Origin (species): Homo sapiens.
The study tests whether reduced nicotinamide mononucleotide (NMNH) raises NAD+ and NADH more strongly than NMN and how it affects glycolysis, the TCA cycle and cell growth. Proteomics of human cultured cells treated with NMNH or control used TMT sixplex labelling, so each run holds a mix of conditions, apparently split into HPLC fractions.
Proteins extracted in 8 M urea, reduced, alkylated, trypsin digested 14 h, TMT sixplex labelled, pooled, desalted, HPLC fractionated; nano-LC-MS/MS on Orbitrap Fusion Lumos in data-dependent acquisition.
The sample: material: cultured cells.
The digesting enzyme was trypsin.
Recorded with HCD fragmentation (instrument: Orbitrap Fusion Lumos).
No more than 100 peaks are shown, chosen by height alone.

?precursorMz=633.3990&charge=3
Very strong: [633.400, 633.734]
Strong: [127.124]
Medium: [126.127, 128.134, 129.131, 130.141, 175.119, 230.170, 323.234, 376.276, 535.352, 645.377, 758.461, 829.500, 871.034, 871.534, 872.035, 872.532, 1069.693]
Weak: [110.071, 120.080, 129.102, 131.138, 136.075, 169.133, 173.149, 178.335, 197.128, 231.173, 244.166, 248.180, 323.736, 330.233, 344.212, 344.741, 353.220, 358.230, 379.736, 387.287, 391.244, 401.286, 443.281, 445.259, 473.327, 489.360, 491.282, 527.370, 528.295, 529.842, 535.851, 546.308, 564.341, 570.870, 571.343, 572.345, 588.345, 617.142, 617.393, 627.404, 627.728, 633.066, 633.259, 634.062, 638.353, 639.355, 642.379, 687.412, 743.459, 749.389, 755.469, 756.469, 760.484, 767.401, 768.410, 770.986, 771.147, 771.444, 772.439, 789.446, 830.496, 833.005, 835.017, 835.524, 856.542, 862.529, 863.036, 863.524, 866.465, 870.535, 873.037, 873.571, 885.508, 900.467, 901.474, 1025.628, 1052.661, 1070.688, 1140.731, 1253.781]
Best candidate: (tmt)-QSTVLAPVIDLK(tmt)R
Probability: 0.99
Elemental formula: C80[13C]8H154N20[15N]2O23; Precursor mass error: -0.8 ppm; Bonds covered: 10 of 12; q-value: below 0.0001; Protein match: Splicing factor 45 (RBM17, Q96I25); Residues: 47-59; Protein's organism: Homo sapiens; Measured neutral mass: 1897.175 Da
Labelled peaks:
  126.127 tag reporter
  127.124 tag reporter
  128.134 tag reporter
  129.131 tag reporter
  130.141 tag reporter
  131.138 tag reporter
  175.119 y(1)
  230.170 intact tag
  231.173 intact tag M+1
  323.234 y(3)++
  323.736 y(3)++ M+1
  330.233 a(1)
  358.230 b(1)
  445.259 b(2)
  528.295 b(3)-H2O
  535.352 y(7)++
  535.851 y(7)++ M+1
  546.308 b(3)
  570.870 y(8)++
  627.404 y(9)++
  627.728 p-NH3+++
  633.400 p+++
  633.734 p+++ M+1
  645.377 b(4)
  743.459 y(4)-NH3
  758.461 b(5)
  760.484 y(4)
  770.986 y(12)++
  829.500 b(6)
  830.496 b(6) M+1
  856.542 y(5)-NH3
  873.571 y(5)
  1025.628 b(8)
  1052.661 y(7)-NH3
  1069.693 y(7)
  1070.688 y(7) M+1
  1140.731 y(8)